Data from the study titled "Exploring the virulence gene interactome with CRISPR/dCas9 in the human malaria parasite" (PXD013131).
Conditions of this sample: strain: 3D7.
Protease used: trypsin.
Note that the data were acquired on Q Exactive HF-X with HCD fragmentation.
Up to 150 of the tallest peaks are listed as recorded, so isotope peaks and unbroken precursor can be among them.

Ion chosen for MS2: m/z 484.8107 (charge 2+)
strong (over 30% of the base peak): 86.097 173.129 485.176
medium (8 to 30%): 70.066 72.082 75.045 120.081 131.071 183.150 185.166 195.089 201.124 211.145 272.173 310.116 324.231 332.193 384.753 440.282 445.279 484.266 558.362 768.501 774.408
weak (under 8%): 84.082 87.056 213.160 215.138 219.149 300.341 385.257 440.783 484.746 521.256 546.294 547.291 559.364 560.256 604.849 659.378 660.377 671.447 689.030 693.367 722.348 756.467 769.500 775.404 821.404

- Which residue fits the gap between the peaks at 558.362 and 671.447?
  gap=113.085; residue=leucine or isoleucine (L/I); residue mass=113.084

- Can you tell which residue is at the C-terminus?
  K = lysine.

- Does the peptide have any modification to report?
  None to report.

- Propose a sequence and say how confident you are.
  * SIPIIIGQK (prob. 99%)

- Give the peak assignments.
  - Imm-P, 70.066
- Imm-K-NH3, 84.082
- Imm-L/I, 86.097
- a2, 173.129
- internal IP-CO, 183.150
- b2, 201.124
- internal IP, 211.145
- internal IPI, 324.231
- y3, 332.193
- y7++, 384.753
- y7++ isotope, 385.257
- y4, 445.279
- y5, 558.362
- y5 isotope, 559.364
- y6, 671.447
- y7, 768.501
- y7 isotope, 769.500

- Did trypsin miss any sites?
  It has none.